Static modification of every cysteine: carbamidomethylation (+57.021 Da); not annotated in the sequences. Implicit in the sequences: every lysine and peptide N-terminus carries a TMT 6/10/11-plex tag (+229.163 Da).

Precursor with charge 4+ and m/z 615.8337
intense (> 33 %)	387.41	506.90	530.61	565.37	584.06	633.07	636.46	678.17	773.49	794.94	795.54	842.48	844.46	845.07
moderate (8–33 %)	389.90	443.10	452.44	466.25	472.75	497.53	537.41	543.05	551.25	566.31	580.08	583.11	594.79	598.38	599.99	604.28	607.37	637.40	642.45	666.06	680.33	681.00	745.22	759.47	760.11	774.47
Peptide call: AVHLQGHEGPVYAVHAVYQR (0.99)
Molecular formula: C109[13C]4H171N32[15N]O29; Calculated monoisotopic mass: 2459.3025 Da; Backbone bonds with an ion: 12 of 19; Protein: Elongator complex protein 2 (ELP2, Q6IA86); Protein positions: 100-119; Species: Homo sapiens; Precursor neutral mass: 2459.306 Da; Order taken from the database: A1-H3, L4-Q5, G6-H7, P10-V11, Y18-R20
Fragment annotation: 387.41 (y(6)++); 389.90 (b(5)++); 466.25 (y(3)); 506.90 (b(12)+++); 530.61 (b(13)+++); 537.41 (b(3)); 565.37 (y(4)); 566.31 (y(4) iso1); 580.08 (b(9)++); 633.07 (b(16)+++); 636.46 (y(5)); 637.40 (y(5) iso1); 678.17 (b(11)++); 680.33 (y(12)++); 745.22 (y(13)++); 759.47 (b(12)++); 773.49 (y(6)); 774.47 (y(6) iso1); 794.94 (b(13)++); 844.46 (b(14)++)

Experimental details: Sampled organism(s): Homo sapiens. Conditions of this sample: run type: fraction series; strain: Jurkat; material: cells; health: T-cell acute lymphoblastic leukemia cell line; time: 4 hours; tmt channels: vehicle (DMSO) x3, ALV1 1 µM, ALV2 1 µM; fraction: 11. Proteolysis: trypsin. Mass spectrometer Orbitrap Fusion Lumos, fragmentation CID. Fragments were measured at unit resolution, so match them within 0.5 m/z.